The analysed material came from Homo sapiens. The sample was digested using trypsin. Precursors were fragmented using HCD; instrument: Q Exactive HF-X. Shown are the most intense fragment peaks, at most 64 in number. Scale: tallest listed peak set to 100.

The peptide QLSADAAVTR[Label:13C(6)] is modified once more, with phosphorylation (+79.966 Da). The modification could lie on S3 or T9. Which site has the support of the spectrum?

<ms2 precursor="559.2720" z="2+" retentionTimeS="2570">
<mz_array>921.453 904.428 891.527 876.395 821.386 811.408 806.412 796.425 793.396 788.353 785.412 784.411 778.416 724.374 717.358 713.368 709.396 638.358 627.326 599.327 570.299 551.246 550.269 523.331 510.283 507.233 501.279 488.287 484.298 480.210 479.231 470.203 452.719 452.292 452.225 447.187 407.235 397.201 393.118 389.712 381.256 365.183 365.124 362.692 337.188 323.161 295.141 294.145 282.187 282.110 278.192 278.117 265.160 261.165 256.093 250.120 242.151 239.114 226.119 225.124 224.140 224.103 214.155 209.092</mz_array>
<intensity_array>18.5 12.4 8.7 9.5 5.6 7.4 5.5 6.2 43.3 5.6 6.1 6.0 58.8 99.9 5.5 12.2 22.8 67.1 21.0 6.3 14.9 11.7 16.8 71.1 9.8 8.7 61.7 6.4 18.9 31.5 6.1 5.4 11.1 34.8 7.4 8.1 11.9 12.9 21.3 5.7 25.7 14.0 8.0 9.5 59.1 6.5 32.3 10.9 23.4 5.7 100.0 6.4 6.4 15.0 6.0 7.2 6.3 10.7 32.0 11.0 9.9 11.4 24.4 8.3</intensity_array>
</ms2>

It sits on S3: QLS[Phospho]ADAAVTR[Label:13C(6)]. The ions y4 at 452.292, y5 at 523.331 and y6 at 638.358 fit S3 and not T9.

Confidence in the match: very high
Labelled peaks: a2 214.155 | b2-H2O 224.140 | b2-NH3 225.124 | b2 242.151 | y2-NH3 265.160 | y2 282.187 | y3 381.256 | y8-H3PO4 2+ 389.712 | y4 452.292 | parent-H3PO4 2+ 510.283 | y5 523.331 | parent-H2O 2+ 550.269 | y6 638.358 | y7 709.396 | y8-H3PO4 778.416 | y8 876.395